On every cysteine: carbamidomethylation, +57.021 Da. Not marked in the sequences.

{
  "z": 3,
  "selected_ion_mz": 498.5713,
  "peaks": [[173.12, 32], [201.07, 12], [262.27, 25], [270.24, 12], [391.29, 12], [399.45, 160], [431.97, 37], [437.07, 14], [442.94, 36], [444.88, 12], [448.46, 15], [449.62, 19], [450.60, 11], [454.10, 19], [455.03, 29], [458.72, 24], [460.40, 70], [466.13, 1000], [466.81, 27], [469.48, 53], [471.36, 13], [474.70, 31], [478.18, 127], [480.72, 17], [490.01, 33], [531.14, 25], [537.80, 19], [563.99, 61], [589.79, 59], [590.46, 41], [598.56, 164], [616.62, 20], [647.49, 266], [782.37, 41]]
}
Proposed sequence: SLS[+79.9663]LEHEKVESR
Assignment confidence: 98%
Modifications: phosphorylation on S3; Molecular formula: C59H101N18O25P; Precursor mass error: -0.1 ppm; Matched intensity: 70%; Bonds covered: 4 of 11; Measured neutral mass: 1492.692 Da; Order not fixed by the main ion series: S1-L2, L4-E5, H6-E10, S11-R12
Assignments: p-H3PO4^3+ at 466.13, y10^2+ at 647.49, y10-H3PO4^2+ at 598.56, y10-H3PO4^3+ at 399.45, y9^2+ at 563.99, y10^3+ at 431.97, y7^2+ at 442.94, a2 at 173.12, y2 at 262.27

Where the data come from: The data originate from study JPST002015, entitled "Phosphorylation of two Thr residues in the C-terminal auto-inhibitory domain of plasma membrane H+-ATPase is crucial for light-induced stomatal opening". organism=Arabidopsis thaliana. The sample: material: guard cell protoplasts; extract: phosphopeptides (HAMMOC enrichment). Digestion of the proteins employed trypsin. The peptides were measured on LTQ Orbitrap. Fragment tolerance: 0.5 m/z.